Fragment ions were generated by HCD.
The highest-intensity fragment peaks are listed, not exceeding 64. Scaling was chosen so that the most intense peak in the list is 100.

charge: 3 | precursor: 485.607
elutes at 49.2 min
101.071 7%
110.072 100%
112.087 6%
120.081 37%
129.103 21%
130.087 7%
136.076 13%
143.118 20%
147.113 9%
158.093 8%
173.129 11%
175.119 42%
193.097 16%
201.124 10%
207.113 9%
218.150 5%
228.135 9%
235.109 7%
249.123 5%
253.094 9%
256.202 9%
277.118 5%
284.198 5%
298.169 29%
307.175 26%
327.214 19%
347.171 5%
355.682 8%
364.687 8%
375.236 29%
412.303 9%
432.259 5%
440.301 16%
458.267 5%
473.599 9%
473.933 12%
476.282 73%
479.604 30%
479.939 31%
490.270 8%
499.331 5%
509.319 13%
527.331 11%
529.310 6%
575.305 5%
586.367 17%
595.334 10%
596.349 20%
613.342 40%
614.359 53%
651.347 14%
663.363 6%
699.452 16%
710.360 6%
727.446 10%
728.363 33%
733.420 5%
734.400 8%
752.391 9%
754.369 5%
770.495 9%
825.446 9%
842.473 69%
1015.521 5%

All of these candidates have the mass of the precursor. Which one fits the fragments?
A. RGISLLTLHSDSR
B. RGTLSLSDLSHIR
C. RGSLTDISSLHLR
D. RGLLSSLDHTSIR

D; RGLLSSLDHTSIR. The b and y ions that match come to 3 for A, 2 for B, 1 for C and 15 for D.

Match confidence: 99%
Marked peaks: y(1) +R 175.119 | y(3) +SI 375.236 | y(4) +T 476.282 | y(5) +H 613.342 | y(5) 2+ 307.175 | y(6) +D 728.363 | y(6) 2+ 364.687 | y(9) +SSL 1015.521 | b(3) +RGL 327.214 | b(4) +L 440.301 | b(5) +S 527.331 | b(6) +S 614.359 | b(7) +L 727.446 | b(8) +D 842.473 | b(9) 2+ +H 490.270 | y(1)-NH3 158.093 | y(4)-H2O 458.267 | y(5)-H2O 595.334 | y(5)-H2O 2+ 298.169 | y(6)-H2O 710.360 | y(6)-H2O 2+ 355.682 | b(5)-H2O 509.319 | b(6)-H2O 596.349 | b(8)-NH3 825.446 | b(11)-H2O 2+ 575.305 | a(4) 412.303 | a(5) 499.331 | a(6) 586.367 | a(7) 699.452 | precursor-H2O 3+ 479.604 | precursor-NH3 3+ 479.939 | internal-LS-CO 173.129 | internal-LS 201.124 | internal-DH 253.094 | internal-GLL 284.198 | immonium H 110.072 | immonium R-NH3 112.087